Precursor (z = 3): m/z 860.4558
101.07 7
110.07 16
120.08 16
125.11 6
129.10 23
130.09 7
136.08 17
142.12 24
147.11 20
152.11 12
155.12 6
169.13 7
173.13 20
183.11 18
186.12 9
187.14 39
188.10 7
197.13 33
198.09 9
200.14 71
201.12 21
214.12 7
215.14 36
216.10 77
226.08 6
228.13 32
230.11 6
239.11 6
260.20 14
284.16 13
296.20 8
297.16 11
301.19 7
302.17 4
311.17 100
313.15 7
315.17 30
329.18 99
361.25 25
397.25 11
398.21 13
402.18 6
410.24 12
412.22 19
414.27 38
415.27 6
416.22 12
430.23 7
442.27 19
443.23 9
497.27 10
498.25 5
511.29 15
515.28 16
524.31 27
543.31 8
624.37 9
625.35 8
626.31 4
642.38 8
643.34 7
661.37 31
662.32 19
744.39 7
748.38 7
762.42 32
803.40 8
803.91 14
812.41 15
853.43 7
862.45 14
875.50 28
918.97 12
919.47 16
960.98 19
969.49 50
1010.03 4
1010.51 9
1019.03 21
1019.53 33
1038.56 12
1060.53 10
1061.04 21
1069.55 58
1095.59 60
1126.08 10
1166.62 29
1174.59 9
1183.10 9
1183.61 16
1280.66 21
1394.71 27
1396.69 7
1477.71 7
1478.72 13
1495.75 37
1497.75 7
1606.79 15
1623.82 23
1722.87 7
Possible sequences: {"LTNITVTNVQTNNAGYLTHYTLK": "99%"}
Molecular formula: C114H183N31O37; Mass error: +2.5 ppm; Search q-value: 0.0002; Protein match: Secreted ookinete protein, putative (PF3D7_0721700, Q8IBN4); Species: Plasmodium falciparum; Order not shown by the fragments: L1-T2, N8-V9
Fragment matches:
m/z 101.07: imm(Q)
m/z 110.07: imm(H)
m/z 129.10: y1-H2O
m/z 130.09: y1-NH3
m/z 136.08: imm(Y)
m/z 147.11: y1
m/z 173.13: int(TV-CO)
m/z 183.11: int(TV-H2O)
m/z 186.12: int(NV-CO)
m/z 187.14: a2
m/z 188.10: int(TN-CO)
m/z 197.13: b2-H2O
m/z 198.09: int(TN-H2O)
m/z 200.14: int(NI-CO)
m/z 201.12: int(TV)
m/z 214.12: int(NV)
m/z 215.14: b2
m/z 216.10: int(TN)
m/z 228.13: int(NI)
m/z 230.11: int(QT)
m/z 239.11: int(TH)
m/z 260.20: y2
m/z 284.16: int(TVT-H2O)
m/z 297.16: int(VTN-H2O)
m/z 301.19: a3
m/z 302.17: int(TVT)
m/z 311.17: b3-H2O
m/z 315.17: int(VTN)
m/z 329.18: b3
m/z 361.25: y3
m/z 402.18: int(THY)
m/z 414.27: a4
m/z 416.22: int(TVTN)
m/z 430.23: int(TNIT)
m/z 442.27: b4
m/z 443.23: int(TNVQ)
m/z 524.31: y4
m/z 543.31: b5
m/z 624.37: b6-H2O
m/z 642.38: b6
m/z 661.37: y5
m/z 748.38: y13++
m/z 762.42: y6
m/z 803.40: y14-H2O++
m/z 803.91: y14-NH3++
m/z 812.41: y14++
m/z 853.43: y15-NH3++
m/z 875.50: y7
m/z 918.97: y16++
m/z 919.47: y16++ isotope
m/z 960.98: y17-NH3++
m/z 969.49: y17++
m/z 1010.03: y18-H2O++
m/z 1010.51: y18-NH3++
m/z 1019.03: y18++
m/z 1019.53: b19-H2O++
m/z 1038.56: y8
m/z 1061.04: y19-NH3++
m/z 1069.55: y19++
m/z 1095.59: y9
m/z 1126.08: y20++
m/z 1166.62: y10
m/z 1174.59: y21-NH3++
m/z 1183.10: y21++
m/z 1183.61: y21++ isotope
m/z 1280.66: y11
m/z 1394.71: y12
m/z 1478.72: y13-NH3
m/z 1495.75: y13
m/z 1606.79: y14-NH3
m/z 1623.82: y14

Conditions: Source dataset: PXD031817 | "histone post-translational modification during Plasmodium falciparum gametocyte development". Biological source: Plasmodium falciparum 3D7. Sample conditions: strain: 3D7; material: gametocytes; extract: acid-extracted histones, in-gel digest. Peptides were produced with trypsin as the protease. Instrument = Q Exactive Plus.